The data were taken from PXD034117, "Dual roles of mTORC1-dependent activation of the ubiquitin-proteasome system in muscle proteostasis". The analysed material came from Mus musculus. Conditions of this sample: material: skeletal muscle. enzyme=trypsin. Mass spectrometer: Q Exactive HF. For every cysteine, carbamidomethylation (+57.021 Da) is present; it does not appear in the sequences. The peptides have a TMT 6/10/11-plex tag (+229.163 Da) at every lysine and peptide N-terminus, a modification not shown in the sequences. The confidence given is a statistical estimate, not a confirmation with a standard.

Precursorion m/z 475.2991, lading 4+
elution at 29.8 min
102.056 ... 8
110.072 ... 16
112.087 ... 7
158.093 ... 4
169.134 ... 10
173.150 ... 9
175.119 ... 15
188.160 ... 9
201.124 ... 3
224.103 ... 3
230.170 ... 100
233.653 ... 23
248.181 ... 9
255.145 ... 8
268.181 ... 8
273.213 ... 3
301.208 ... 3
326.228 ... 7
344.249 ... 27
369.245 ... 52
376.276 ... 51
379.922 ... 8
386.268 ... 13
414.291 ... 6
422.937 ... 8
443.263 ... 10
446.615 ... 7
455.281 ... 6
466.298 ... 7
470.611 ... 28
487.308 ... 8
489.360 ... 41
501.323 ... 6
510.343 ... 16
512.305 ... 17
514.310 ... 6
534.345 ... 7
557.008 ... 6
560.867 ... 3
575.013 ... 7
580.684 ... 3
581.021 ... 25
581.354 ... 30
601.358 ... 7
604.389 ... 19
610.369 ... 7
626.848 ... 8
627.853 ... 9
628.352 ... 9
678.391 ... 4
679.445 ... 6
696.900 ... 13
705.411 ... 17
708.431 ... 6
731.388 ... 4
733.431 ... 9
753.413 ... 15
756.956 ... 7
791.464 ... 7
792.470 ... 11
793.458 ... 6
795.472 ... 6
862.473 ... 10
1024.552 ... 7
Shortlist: {"RPPVKEEDLK": "99%"}
Modified residues: only the fixed ones
Molecular formula: C77[13C]12H151N18[15N]3O23
Precursor mass error: +3.6 ppm
Intensity explained: 47%
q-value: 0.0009
Precursor neutral mass: 1897.167 Da
Peak assignments:
E immonium	102.056
R-NH3 immonium	112.087
intact tag	230.170
b2-NH3++	233.653
y1	376.276
b1	386.268
b2-NH3	466.298
b8+++	470.611
y2	489.360
b5-NH3++	510.343
y6-H2O++	601.358
y3	604.389
y6++	610.369
b4	679.445
b8-NH3++	696.900
b8++	705.411
y8++	708.431
y4	733.431
y9++	756.956
y5	862.473